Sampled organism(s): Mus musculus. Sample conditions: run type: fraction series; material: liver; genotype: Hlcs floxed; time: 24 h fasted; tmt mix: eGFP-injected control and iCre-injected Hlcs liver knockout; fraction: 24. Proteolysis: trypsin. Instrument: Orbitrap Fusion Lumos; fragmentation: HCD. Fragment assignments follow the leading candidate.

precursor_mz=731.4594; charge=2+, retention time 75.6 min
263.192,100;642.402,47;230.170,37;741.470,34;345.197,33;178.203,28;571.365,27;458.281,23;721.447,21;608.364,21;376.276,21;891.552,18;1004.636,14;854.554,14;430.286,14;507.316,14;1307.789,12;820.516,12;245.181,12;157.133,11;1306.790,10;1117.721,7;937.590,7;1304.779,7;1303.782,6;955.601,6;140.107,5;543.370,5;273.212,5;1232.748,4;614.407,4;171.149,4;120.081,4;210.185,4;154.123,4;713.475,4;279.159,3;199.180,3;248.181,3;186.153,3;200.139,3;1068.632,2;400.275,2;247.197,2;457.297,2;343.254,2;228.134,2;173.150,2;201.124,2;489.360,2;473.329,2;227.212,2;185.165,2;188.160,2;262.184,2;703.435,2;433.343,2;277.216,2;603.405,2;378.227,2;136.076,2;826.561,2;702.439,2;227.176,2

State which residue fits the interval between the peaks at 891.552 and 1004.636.
gap=113.084; residue=leucine or isoleucine (L/I); residue mass=113.084

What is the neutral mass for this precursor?
The value is 1460.904 Da, the product of (m/z − 1.00728) and 2.

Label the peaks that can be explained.
b4	642.40
intact tag	230.17
b5	741.47
b1	345.20
b3	571.37
b2	458.28
y4	721.45
y3	608.36
y1	376.28
y6	891.55
y7	1004.64
b6	854.55
a2	430.29
y2	507.32
y5	820.52
y8	1117.72
b7-H2O	937.59
b7	955.60
a3	543.37
a4	614.41
a5	713.48
internal-IL-CO	199.18
b8-H2O	1068.63
y4-H2O	703.44
a6	826.56
internal-IL	227.18

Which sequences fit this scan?
[TMT6plex]-DILAVLTMK[TMT6plex] (99%)

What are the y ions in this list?
y1, y2, y3, y4, y5, y6, y7 and y8.